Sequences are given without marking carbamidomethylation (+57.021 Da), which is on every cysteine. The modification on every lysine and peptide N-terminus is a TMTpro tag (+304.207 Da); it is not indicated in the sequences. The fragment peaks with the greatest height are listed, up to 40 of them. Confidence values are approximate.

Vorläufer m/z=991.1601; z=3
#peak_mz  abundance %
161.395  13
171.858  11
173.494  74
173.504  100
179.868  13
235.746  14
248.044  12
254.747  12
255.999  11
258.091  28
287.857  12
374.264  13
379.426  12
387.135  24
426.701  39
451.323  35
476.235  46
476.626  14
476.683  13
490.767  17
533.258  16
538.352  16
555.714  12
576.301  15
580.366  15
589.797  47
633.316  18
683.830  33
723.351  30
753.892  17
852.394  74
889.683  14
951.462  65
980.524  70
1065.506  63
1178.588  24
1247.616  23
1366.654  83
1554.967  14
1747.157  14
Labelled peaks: y1 at 451.323, y2 at 580.366, y6 at 980.524, y6^2 at 490.767, y9 at 1366.654, y9^2 at 683.830, b4 at 723.351, b5 at 852.394, b6 at 951.462, b7 at 1065.506, b8 at 1178.588, b3-H2O at 576.301, b9-H2O at 1247.616, PC internal at 258.091, PCE internal at 387.135
Candidate peptides:
1. DSSEEVNLSQIVPCEPSSEEK (90%)
Modifications: only the fixed ones | Molecular formula: C112[13C]14H205N27[15N]4O48S | Monoisotopic mass: 2970.4625 Da | Error: -1.4 ppm | Explained intensity: 51% | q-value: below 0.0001 | Precursor neutral mass: 2970.458 Da | Order taken from the database: D1-E4, S9-V12, P13-E15, P16-E19

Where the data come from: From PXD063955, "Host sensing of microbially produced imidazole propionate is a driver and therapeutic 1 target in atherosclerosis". Sample: Mus musculus. The digest was prepared with trypsin. The measurements used Orbitrap Fusion as the mass spectrometer and HCD for fragmentation.